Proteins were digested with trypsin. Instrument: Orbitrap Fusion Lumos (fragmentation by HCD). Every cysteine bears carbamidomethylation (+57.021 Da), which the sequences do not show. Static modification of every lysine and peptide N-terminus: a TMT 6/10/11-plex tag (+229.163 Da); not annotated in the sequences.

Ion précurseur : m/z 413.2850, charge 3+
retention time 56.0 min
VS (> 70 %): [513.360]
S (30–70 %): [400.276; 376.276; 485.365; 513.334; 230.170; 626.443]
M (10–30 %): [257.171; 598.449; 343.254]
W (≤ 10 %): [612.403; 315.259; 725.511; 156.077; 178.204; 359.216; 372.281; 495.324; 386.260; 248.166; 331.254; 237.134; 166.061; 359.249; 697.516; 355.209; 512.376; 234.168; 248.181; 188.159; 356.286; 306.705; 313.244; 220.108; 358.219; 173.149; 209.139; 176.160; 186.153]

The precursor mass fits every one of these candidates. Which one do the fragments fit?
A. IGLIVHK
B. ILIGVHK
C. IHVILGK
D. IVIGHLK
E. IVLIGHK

A.

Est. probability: 99%
Peak labels: b3 (513.36); b2 (400.28); y1 (376.28); a3 (485.37); y2 (513.33); intact tag (230.17); b4 (626.44); y2 2+ (257.17); a4 (598.45); b1 (343.25); y3 (612.40); a1 (315.26); b5 (725.51); a2 (372.28); y2-H2O (495.32); internal-VH (237.13); y1-NH3 (359.25); a5 (697.52); y3 2+ (306.71); internal-VH-CO (209.14)